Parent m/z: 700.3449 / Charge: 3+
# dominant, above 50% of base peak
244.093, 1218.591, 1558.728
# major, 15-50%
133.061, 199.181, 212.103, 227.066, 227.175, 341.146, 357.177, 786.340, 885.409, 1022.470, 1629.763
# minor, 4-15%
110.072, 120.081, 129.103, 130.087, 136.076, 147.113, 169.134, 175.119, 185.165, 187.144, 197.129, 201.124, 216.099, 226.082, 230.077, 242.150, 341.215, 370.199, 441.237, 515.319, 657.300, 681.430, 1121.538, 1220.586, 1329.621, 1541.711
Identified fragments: 110.072 -> imm. H, 136.076 -> imm. Y, 169.134 -> int. PV-CO, 175.119 -> y(1), 197.129 -> int. PV, 199.181 -> int. IL-CO, 212.103 -> int. PN, 216.099 -> a(2), 226.082 -> b(2)-H2O, 227.066 -> b(2)-NH3, 227.175 -> int. IL, 242.150 -> int. QI, 244.093 -> b(2), 341.146 -> int. PNE, 357.177 -> b(3), 657.300 -> y(4), 786.340 -> y(5), 885.409 -> y(6), 1022.470 -> y(7), 1121.538 -> y(8), 1218.591 -> y(9), 1329.621 -> y(10)-H2O, 1541.711 -> y(12)-NH3, 1558.728 -> y(12), 1629.763 -> y(13)
Candidate: DQILAPNEPVHVEEYW(+3.99)R (prob. 0.85); alternatively something unlisted (prob. 0.15)
Molecular formula: C94H139N25O30; Calculated mass: 2098.0120 Da; Mass error: +0.4 ppm; Explained intensity: 78%; Bond coverage: 11 of 16; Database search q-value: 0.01; Precursor neutral mass: 2098.013 Da; Order not fixed by the main ion series: D1-Q2, P6-E8, E14-W16

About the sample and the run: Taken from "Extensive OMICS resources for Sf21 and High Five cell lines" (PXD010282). Organisms in this study: Spodoptera frugiperda and Trichoplusia ni. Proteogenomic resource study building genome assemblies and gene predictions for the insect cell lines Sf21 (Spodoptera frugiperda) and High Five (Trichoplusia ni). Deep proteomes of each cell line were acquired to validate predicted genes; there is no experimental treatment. The sample: strain: Sf21; material: cells; extract: tryptic peptides, high pH reversed-phase prefractionated; method: MaxQuant Andromeda peak list, HCD FTMS. Protease used: trypsin. Fragments with a clear isotope pattern were recalculated as singly charged ions.